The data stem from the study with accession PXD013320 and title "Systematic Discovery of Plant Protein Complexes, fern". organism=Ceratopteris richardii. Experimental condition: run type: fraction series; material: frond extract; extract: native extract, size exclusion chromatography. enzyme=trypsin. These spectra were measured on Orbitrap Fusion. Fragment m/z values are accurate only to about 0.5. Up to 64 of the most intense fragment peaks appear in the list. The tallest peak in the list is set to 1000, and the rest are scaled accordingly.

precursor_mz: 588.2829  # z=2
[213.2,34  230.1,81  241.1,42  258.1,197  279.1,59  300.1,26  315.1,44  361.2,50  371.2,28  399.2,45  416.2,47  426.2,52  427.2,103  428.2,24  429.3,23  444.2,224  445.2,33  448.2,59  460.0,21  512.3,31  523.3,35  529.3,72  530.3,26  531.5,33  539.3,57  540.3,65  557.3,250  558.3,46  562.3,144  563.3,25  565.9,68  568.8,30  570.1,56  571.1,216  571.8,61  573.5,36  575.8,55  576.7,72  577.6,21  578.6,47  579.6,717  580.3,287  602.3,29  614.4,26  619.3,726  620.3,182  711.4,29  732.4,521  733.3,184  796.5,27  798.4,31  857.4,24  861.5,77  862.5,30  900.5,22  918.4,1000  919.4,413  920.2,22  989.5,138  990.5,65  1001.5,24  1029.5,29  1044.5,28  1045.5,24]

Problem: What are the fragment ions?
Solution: 361.2 is y2 +WR; 448.2 is y3 +S; 562.3 is y4 +N; 619.3 is y5 +G; 732.4 is y6 +I; 861.5 is y7 +E; 918.4 is y8 +G; 989.5 is y9 +A; 258.1 is b2 +WA; 315.1 is b3 +G; 444.2 is b4 +E; 557.3 is b5 +I; 614.4 is b6 +G; 1001.5 is b9 +NSW; 602.3 is y5-NH3; 900.5 is y8-H2O; 426.2 is b4-H2O; 427.2 is b4-NH3; 539.3 is b5-H2O; 711.4 is b7-NH3; 798.4 is b8-NH3; 230.1 is a2; 416.2 is a4; 529.3 is a5; 579.6 is parent-H2O^2; 428.2 is b4-NH3 M+1; 445.2 is b4 M+1; 558.3 is b5 M+1; 563.3 is y4 M+1; 620.3 is y5 M+1; 733.3 is y6 M+1; 862.5 is y7 M+1; 919.4 is y8 M+1; 990.5 is y9 M+1

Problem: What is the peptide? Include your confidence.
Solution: WAGEIGNSWR, 99%

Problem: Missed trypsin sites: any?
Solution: Missed sites: 0.

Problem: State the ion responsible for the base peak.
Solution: Peak at m/z 918.4, assigned y8: the last 8 residues (GEIGNSWR), charge 1+.